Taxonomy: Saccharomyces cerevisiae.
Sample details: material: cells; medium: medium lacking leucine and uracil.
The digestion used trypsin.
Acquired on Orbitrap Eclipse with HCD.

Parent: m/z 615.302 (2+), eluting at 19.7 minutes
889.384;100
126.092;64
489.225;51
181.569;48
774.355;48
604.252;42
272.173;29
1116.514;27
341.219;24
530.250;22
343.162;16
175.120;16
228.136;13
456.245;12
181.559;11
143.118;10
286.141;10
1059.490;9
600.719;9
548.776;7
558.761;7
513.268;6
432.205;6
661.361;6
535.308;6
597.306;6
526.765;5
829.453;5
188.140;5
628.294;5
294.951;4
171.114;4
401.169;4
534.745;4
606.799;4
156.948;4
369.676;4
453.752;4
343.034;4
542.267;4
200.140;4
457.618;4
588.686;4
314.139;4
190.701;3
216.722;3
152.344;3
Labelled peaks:
- 126.092: imm. K(ac)-NH3
- 143.118: a2
- 171.114: b2
- 175.120: y1
- 200.140: GK[Acetyl]-CO internal
- 228.136: GK[Acetyl] internal
- 272.173: y2
- 286.141: K[Acetyl]D internal
- 341.219: b3
- 343.162: GK[Acetyl]D internal
- 401.169: DK[Acetyl]D internal
- 432.205: y3
- 456.245: b4
- 489.225: y4
- 513.268: GK[Acetyl]DK[Acetyl] internal
- 530.250: y8 2+
- 558.761: y9 2+
- 604.252: y5
- 774.355: y6
- 889.384: y7
- 1059.490: y8
- 1116.514: y9
Best candidate: LGK[Acetyl]DK[Acetyl]DGC[Carbamidomethyl]PR
Estimated probability: 90%
Mods: acetylation on K3, acetylation on K5 and carbamidomethylation on C8
Molecular formula: C50H84N16O18S
Calculated mass: 1228.5870 Da
Explained intensity: 76%
Bond coverage: 9 of 9
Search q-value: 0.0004
Species: Saccharomyces cerevisiae
Measured neutral mass: 1228.589 Da